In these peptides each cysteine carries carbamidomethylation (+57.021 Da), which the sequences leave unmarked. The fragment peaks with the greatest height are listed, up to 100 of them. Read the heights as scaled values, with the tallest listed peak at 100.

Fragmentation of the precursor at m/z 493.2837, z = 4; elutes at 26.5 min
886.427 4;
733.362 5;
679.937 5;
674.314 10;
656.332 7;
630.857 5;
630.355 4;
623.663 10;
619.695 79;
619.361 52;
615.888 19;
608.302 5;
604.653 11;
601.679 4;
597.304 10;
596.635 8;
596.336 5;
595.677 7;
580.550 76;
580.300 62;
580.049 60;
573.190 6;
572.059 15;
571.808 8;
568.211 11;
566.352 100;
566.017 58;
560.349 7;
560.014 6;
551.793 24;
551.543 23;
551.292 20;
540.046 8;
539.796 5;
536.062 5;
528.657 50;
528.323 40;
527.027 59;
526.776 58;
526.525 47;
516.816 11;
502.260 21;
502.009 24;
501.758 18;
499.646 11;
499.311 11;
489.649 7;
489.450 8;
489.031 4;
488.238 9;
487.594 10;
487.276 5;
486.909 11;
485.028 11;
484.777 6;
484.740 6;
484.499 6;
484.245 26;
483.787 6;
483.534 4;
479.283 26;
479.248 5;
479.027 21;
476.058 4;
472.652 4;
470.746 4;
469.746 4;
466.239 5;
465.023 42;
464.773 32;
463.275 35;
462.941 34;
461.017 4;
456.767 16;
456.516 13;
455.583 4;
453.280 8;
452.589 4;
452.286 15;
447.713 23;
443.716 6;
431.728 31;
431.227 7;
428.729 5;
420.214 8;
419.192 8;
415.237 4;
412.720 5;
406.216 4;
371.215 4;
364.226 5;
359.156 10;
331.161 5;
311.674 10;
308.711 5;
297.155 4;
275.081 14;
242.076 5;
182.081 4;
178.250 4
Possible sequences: {"GGCLSHKVVKERIIRAF": 0.99}
Modified residues: only the fixed ones; Elemental formula: C87H148N28O22S; Error: +0.7 ppm; Explained intensity: 35%; Cleavages seen: 9 of 16; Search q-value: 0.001; Protein match: Uncharacterized protein (CHLRE_16g661050v5, A8J8P4); Taxon: Chlamydomonas reinhardtii; Observed mass: 1969.106 Da; Stretches of unproven order: K10-F17
Peak assignments: b3 275.081, b8 2+ 420.214, y15 4+ 464.773, y15 4+ 13C 465.023, b9 2+ 469.746, y16 4+ 479.027, y16 4+ 13C 479.283, p-NH3 4+ 489.031, y12 3+ 499.311, y12 3+ 13C 499.646, y8 2+ 516.816, y13 3+ 528.323, y13 3+ 13C 528.657, y14 3+ 566.017, y9 2+ 566.352, y10 2+ 615.888, y15 3+ 619.361, y15 3+ 13C 619.695, y11 2+ 679.937

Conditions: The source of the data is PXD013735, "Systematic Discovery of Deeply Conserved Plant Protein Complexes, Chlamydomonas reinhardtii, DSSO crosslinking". Source organism: Chlamydomonas reinhardtii. Recorded for this sample: run type: fraction series; strain: UTEX 90; material: whole-cell native extract; treatment: DSSO crosslinking (0.5 mM, 1 hour); extract: size exclusion chromatography fraction of native extract; fraction: SEC fraction 15. Protease: chymotrypsin. These are CID spectra acquired on Orbitrap Fusion Lumos.